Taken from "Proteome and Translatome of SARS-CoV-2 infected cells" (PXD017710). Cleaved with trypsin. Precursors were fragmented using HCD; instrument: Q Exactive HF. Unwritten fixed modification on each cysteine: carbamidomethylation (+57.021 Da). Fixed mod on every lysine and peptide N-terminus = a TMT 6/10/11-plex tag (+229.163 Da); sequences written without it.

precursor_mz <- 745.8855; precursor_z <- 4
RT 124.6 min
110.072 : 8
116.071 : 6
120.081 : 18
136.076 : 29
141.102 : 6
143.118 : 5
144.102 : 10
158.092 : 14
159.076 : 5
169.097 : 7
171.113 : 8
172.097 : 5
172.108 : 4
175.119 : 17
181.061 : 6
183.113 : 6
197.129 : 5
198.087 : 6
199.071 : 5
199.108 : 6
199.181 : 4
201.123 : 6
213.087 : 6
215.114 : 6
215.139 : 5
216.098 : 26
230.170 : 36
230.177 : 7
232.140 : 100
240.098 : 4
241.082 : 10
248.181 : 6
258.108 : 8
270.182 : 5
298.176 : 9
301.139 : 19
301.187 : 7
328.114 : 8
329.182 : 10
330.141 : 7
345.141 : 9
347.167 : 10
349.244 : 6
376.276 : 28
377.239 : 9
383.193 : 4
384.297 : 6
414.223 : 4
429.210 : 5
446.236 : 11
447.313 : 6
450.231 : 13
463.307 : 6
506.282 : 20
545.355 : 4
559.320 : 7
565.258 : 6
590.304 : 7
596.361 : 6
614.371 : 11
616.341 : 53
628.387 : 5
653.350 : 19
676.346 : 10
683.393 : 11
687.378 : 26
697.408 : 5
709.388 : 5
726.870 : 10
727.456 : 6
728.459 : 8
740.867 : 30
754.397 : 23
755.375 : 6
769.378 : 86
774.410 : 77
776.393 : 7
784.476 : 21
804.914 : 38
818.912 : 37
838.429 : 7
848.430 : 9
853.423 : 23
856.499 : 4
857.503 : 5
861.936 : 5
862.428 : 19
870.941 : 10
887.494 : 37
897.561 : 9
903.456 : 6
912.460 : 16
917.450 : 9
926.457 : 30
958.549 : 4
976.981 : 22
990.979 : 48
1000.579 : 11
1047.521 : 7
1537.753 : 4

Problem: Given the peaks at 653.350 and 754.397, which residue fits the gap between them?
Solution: A difference of 101.047 is observed; it matches threonine (T), residue mass 101.048.

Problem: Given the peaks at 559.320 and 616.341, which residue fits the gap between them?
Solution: Observed difference: 57.021. Matching residue: glycine (G). Residue mass: 57.021.

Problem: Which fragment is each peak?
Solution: y1 +R = 175.119, y2 +G = 232.140, y3 +D = 347.167, y4 +V = 446.236, y5 +L = 559.320, y6 +G = 616.341, y7 +A = 687.378, y8 +S = 774.410, y9 +I = 887.494, y10 +L = 1000.579, b1 +F = 377.239, b2 +E = 506.282, b3 +F = 653.350, b4 +T = 754.397, b8++ = 590.304, b10++ +TA = 676.346, b11++ +E = 740.867, b12 +G = 1537.753, b12++ = 769.378, b13++ +V = 818.912, b14++ +S = 862.428, b15++ +Q = 926.457, b16++ +E = 990.979, b17++ +L = 1047.521, y1-NH3 = 158.092, y2-NH3 = 215.114, y3-NH3 = 330.141, y4-NH3 = 429.210, b14-H2O++ = 853.423, b15-H2O++ = 917.450, a1 = 349.244, internal GL-CO = 143.118, internal SA = 159.076, internal GL = 171.113, internal IS-H2O = 183.113, internal SQ-H2O = 198.087, internal TP = 199.108, internal IS = 201.123, internal SQ = 216.098, internal QE-H2O = 240.098, internal QE = 258.108, internal GLV = 270.182, internal ISAG = 329.182, internal SQE = 345.141, immonium F = 120.081, intact tag = 230.170

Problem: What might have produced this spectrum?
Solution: {"FEFTPGRDTAEGVSQELISAGLVDGR": "very strong, 99%"}

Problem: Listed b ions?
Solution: b1, b2, b3, b4, b8, b10, b11, b12, b13, b14, b15, b16 and b17.

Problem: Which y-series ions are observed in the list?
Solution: y1, y2, y3, y4, y5, y6, y7, y8, y9 and y10.

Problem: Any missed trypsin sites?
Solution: Missed sites: 1, after R7.